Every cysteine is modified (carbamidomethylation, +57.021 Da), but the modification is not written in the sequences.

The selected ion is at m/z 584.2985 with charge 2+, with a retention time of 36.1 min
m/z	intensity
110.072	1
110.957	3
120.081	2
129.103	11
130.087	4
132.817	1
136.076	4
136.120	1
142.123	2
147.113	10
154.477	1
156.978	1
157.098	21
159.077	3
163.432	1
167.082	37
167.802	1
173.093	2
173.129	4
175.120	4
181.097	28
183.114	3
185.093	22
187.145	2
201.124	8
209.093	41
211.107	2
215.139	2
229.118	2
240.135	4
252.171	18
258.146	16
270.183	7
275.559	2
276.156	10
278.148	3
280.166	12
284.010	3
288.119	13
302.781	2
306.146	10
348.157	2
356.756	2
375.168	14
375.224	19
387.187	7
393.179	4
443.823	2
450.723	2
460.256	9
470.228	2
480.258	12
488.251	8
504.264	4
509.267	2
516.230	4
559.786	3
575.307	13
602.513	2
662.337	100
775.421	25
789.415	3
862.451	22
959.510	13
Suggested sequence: (-17.03)-QPPSISAEVEK (prob. 99%)
Modifications: cyclisation to pyroglutamate on the N-terminus
Calculated monoisotopic mass: 1166.5819 Da
Explained intensity: 81%
Bonds covered: 9 of 10
Protein match: Dystonin (DST, Q03001)
Species: Homo sapiens
Precursor neutral mass: 1166.582 Da
What each peak is:
y1-H2O	129.103
y1-NH3	130.087
y1	147.113
int PS-CO	157.098
int SA	159.077
int PS-H2O	167.082
int SI-CO	173.129
a2	181.097
int SI-H2O	183.114
int PS	185.093
int SI	201.124
b2	209.093
int EV-H2O	211.107
int EV	229.118
y2-H2O	258.146
y2	276.156
a3	278.148
int SAE	288.119
b3	306.146
b4-H2O	375.168
y3	375.224
int SAEV	387.187
b4	393.179
y9++	480.258
b5-H2O	488.251
y4	504.264
y5	575.307
y6	662.337
y7	775.421
y8	862.451
y9	959.510

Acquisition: The sample material stems from Homo sapiens. Digestion protease: trypsin. Fragmentation used: HCD.